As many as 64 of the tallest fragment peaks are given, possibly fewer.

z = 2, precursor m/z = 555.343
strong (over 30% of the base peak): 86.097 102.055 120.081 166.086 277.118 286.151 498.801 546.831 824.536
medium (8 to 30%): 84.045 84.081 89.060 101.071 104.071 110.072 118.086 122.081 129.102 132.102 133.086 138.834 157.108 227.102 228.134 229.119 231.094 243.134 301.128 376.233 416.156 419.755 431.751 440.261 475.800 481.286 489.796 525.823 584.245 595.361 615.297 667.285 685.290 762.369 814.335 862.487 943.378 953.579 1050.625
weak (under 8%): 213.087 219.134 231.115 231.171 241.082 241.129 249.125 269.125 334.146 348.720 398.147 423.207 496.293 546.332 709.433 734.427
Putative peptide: REPLVRQVL
Conf.: 0.99
Next best: n/a
Modifications: none | Chemical formula: C49H88N16O13 | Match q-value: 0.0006 | Taxon: Homo sapiens | Neutral mass: 1108.671 Da | Order taken from the database: P3-L4
Identified fragments:
  84.045 immonium E-H2O
  86.097 immonium L/I
  101.071 immonium Q
  102.055 immonium E
  132.102 y1
  231.171 y2
  269.125 b2-NH3
  286.151 b2
  376.233 b6^2+
  431.751 b7-NH3^2+
  440.261 b7^2+
  481.286 b8-NH3^2+
  489.796 b8^2+
  496.293 b4
  546.831 parent-NH3^2+
  595.361 b5
  734.427 b6-NH3
  824.536 y7
  862.487 b7-NH3
  953.579 y8

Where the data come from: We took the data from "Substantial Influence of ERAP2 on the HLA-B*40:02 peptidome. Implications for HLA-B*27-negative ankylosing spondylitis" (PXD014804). Origin (species): Homo sapiens. Conditions of this sample: strain: HMy2.C1R transfected with HLA-B*40:02; material: B lymphoblastoid cells; extract: HLA class I-bound peptides (W6/32 immunoaffinity, acid elution). Keep in mind that nobody digested this sample with a protease before measuring it. The fragmentation method was HCD, and the measurements were made on Q Exactive.